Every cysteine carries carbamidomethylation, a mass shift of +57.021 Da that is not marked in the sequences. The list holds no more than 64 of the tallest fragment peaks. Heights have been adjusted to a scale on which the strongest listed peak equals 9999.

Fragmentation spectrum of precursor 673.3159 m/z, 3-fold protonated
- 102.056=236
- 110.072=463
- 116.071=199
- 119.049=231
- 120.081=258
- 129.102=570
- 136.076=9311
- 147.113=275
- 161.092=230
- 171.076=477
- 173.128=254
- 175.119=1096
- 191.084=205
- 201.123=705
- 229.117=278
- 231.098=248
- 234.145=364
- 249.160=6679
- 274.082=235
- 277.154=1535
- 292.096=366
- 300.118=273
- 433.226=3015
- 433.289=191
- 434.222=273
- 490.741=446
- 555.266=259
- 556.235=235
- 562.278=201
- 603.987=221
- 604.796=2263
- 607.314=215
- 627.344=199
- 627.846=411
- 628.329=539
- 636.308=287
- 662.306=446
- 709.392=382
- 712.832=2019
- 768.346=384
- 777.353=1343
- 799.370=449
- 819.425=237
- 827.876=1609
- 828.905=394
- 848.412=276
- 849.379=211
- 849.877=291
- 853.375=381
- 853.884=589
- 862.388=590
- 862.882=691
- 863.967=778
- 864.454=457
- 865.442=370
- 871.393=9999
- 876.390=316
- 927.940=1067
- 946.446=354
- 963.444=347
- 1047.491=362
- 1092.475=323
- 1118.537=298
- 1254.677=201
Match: YLSTETDVEDFRQCVR
Reliability: very strong
Theoretical neutral mass: 2016.9211 Da | Share of listed intensity explained: 80% | Backbone bonds with an ion: 13 of 15 | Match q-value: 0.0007 | Organism: Mus musculus | Neutral mass: 2016.926 Da | Termini: one end was not made by the enzyme
Identified fragments: 871.393 [y14^2], 136.076 [imm Y], 249.160 [a2], 433.226 [y6^2], 604.796 [y9^2], 712.832 [y11^2], 827.876 [y13^2], 277.154 [b2], 777.353 [y12^2], 175.119 [y1], 927.940 [y15^2], 201.123 [int(LS)], 862.882 [y14-NH3^2], 862.388 [y14-H2O^2], 662.306 [y10^2], 490.741 [y7^2], 768.346 [y12-H2O^2], 865.442 [y6], 963.444 [y7-NH3], 1092.475 [y8-NH3], 229.117 [int(VE)], 848.412 [y6-NH3], 434.222 [y3], 555.266 [y8^2], 120.081 [imm F], 173.128 [int(LS-CO)], 231.098 [int(TE)], 102.056 [imm E], 562.278 [y4]

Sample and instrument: The sample under study is from Mus musculus. Label-free quantitative proteomics of integral membrane fractions from brain and other organs of adult wild-type mice, used to compare the abundance of calcium transport systems (PMCA, NCX, SERCA) across tissues. There is one run per tissue. The sample: genotype: wild type; material: kidney; extract: integral membrane fraction (carbonate-extracted); time: adult. Proteins were cut into peptides with trypsin.